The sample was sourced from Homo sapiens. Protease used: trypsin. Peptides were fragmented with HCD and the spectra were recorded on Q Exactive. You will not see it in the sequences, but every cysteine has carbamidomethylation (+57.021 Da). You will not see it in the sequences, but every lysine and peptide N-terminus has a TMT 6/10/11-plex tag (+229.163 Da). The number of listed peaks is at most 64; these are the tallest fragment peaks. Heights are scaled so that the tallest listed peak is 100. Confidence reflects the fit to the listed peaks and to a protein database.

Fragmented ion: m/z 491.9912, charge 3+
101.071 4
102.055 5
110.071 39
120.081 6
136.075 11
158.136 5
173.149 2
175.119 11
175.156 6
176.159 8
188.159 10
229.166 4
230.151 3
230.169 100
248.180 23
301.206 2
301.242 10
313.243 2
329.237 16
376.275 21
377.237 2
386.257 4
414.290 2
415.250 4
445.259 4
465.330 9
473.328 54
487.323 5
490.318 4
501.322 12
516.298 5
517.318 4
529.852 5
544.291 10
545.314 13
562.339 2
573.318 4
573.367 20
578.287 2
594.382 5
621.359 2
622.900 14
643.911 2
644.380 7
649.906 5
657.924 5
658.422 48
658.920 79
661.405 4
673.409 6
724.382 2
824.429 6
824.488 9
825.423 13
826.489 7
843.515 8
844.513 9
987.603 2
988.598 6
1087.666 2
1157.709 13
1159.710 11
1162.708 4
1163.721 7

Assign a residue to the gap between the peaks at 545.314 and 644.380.
The match is valine (V): gap 99.066, residue mass 99.068.

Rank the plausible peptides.
VSEVKPK
Probability: 99%

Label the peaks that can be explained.
imm(E): 102.06
intact tag: 230.17
a1: 301.24
b1: 329.24
y1: 376.28
y4(2+): 465.33
y2: 473.33
b5(2+): 501.32
a3: 517.32
y5(2+): 529.85
b3: 545.31
y6(2+): 573.37
b4: 644.38
SEVK internal: 673.41

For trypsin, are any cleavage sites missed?
No, none.

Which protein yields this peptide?
DNA replication licensing factor MCM7 (MCM7, P33993), residues 170 to 176.

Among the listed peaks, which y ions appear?
y1, y2, y4, y5 and y6.